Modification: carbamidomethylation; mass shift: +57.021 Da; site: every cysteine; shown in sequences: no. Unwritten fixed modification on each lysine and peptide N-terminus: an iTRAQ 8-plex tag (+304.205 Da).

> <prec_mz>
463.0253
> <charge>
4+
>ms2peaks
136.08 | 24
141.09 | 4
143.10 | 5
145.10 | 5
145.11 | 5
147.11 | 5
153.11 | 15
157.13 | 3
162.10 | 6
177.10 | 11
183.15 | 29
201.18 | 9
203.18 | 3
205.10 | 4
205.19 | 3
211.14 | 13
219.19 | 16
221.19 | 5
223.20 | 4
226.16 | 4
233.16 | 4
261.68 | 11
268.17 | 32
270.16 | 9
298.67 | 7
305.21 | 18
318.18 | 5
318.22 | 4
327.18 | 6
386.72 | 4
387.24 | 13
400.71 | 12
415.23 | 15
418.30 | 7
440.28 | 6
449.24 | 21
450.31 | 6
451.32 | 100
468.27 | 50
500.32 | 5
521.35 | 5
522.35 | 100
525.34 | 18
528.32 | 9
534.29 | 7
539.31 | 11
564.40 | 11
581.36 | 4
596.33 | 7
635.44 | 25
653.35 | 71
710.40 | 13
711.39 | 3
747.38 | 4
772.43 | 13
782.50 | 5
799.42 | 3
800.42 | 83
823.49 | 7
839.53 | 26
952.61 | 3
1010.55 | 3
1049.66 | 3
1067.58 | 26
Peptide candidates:
- YAGGFPIGFLAK	0.99
Modifications: only the fixed ones
Formula: C76[13C]14H137N19[15N]2O20
Mass error: -2.1 ppm
Share of listed intensity explained: 75%
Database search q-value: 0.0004
Organism: Phaeodactylum tricornutum
Observed mass: 1848.072 Da
Peaks accounted for: y1 at 451.32; y1^2+ at 226.16; y2 at 522.35; y2^2+ at 261.68; y3 at 635.44; y3^2+ at 318.22; y4 at 782.50; y5 at 839.53; y6 at 952.61; y7 at 1049.66; y7^2+ at 525.34; b1 at 468.27; b2 at 539.31; b3 at 596.33; b4 at 653.35; b5 at 800.42; b7 at 1010.55; b8 at 1067.58; a1 at 440.28; a5 at 772.43; int. GF-CO at 177.10; int. PI-CO at 183.15; int. GF at 205.10; int. PI at 211.14; int. PIG at 268.17; int. IGF at 318.18; int. GFPI at 415.23; int. PIGFL at 528.32; Imm-Y at 136.08; tag ion at 305.21

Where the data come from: Organism: Phaeodactylum tricornutum. Experimental condition: material: cells. Digest: trypsin. Acquisition was done on LTQ Orbitrap Velos.